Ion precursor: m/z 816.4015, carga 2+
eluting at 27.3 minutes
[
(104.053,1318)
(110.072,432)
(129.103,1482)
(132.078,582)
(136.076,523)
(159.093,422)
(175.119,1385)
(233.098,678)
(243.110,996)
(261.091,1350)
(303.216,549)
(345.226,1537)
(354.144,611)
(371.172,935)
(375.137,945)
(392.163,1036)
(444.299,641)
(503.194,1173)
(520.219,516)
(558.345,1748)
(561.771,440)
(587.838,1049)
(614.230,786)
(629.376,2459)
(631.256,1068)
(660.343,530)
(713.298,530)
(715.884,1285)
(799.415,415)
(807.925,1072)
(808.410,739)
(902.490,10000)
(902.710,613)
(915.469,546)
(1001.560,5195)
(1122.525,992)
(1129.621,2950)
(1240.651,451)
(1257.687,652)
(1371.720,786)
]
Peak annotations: y1 = 175.12; y3 = 345.23; y4 = 444.30; y5 = 558.35; y6 = 629.38; y8 = 902.49; y9 = 1001.56; y10 = 1129.62; y11 = 1257.69; y12 = 1371.72; b2 = 261.09; b3 = 375.14; b4 = 503.19; b5 = 631.26; y11-NH3 = 1240.65; b5-NH3 = 614.23; b6-NH3 = 713.30; a2 = 233.10; NQ internal = 243.11; NQQ internal = 371.17; M immonium = 104.05; W immonium = 159.09
Best match: MENQQVSWANVGLR [very likely, 90%]
Monoisotopic mass: 1630.7886 Da
Explained intensity: 74%
Bond coverage: 10 of 13
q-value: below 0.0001
Protein: Recombinase (DEACI_1833, A0A8S0X4Y4)
Taxon: Acididesulfobacillus acetoxydans

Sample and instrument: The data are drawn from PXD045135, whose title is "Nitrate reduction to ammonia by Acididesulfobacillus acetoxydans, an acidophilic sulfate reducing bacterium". The sample derives from Acididesulfobacillus acetoxydans. Recorded for this sample: strain: DSM 29876; material: cells; medium: anoxic basal medium with glycerol and yeast extract; time: mid-exponential phase; treatment: sulfate as electron acceptor (20 mM sulfate). Proteolysis was carried out with trypsin. Note that the data were acquired on Orbitrap Exploris 480 with HCD fragmentation.